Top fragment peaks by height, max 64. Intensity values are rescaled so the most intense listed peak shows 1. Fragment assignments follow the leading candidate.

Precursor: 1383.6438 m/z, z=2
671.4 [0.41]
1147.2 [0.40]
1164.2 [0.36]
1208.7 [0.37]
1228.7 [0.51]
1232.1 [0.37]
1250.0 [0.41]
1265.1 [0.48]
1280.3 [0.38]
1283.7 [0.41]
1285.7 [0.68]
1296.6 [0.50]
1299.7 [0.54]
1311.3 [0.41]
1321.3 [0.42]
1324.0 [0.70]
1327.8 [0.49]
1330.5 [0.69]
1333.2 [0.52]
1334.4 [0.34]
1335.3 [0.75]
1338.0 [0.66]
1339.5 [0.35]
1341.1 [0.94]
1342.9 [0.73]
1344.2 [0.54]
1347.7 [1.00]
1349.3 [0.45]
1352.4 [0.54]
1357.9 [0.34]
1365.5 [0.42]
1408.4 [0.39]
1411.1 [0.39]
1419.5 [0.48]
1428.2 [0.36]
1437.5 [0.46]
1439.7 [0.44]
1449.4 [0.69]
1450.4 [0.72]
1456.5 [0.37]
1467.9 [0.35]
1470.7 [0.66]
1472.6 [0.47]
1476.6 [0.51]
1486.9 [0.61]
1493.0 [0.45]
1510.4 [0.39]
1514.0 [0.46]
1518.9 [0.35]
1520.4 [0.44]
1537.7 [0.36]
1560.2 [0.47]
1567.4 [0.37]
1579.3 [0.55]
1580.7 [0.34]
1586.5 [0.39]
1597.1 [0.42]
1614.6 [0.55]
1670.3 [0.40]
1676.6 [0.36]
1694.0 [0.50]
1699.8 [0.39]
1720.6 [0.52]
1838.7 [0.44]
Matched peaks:
mz,ion
671.4,y_3+
1228.7,y_8+
1357.9,y_9+
1470.7,y_10+
1296.6,b_10+
Match: (ac)-M(ox)EC(cam)DLMETDILESLEDLGYK(tmtpro)
Posterior probability: 0.30
Close rivals: (ac)-MEC(cam)DLM(ox)ETDILESLEDLGYK(tmtpro), 0.30; anything else, 0.40
The peaks do not settle the modification site.

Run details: Sample origin: Homo sapiens. Recorded for this sample: material: retina (macular punch inferior to fovea); mixed in multiplex: post-mortem interval 12 h and 18 h, 7 donors; fraction: high pH fraction 20% acetonitrile. Protease: trypsin. Run on Orbitrap Eclipse, fragmented with CID. Low-resolution MS/MS; allow 0.5 m/z on fragment masses.